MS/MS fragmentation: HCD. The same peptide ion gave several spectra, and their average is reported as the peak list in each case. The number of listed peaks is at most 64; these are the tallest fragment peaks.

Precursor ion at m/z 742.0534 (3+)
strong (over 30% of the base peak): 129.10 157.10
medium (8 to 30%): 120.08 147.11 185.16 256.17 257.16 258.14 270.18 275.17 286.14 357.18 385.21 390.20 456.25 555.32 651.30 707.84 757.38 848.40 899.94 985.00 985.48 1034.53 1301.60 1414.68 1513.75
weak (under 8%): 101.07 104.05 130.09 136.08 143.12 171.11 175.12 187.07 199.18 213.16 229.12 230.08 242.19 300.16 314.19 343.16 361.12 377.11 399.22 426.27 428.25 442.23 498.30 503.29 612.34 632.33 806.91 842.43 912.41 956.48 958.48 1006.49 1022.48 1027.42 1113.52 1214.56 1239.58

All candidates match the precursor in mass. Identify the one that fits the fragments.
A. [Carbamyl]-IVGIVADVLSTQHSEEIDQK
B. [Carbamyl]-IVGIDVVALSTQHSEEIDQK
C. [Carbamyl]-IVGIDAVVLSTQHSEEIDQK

Answer: C

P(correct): 99%
Fragment matches: 147.11 [y1+]; 275.17 [y2+]; 390.20 [y3+]; 503.29 [y4+]; 632.33 [y5+]; 848.40 [y7+]; 1113.52 [y9+]; 1214.56 [y10+]; 1301.60 [y11+]; 651.30 [y11++]; 1414.68 [y12+]; 707.84 [y12++]; 1513.75 [y13+]; 757.38 [y13++]; 806.91 [y14++]; 842.43 [y15++]; 899.94 [y16++]; 956.48 [y17++]; 985.00 [y18++]; 1034.53 [y19++]; 157.10 [b1+]; 256.17 [b2+]; 426.27 [b4+]; 612.34 [b6+]; 130.09 [y1-NH3+]; 257.16 [y2-H2O+]; 258.14 [y2-NH3+]; 129.10 [a1+]; 143.12 [GI-CO internal]; 171.11 [GI internal]; 185.16 [VL-CO internal]; 187.07 [DA internal]; 213.16 [VL internal]; 229.12 [ID internal]; 270.18 [VGI internal]; 286.14 [GID internal]; 300.16 [IDA internal]; 357.18 [IDQ internal]; 385.21 [VGID internal]; 399.22 [IDAV internal]; 101.07 [Imm-Q]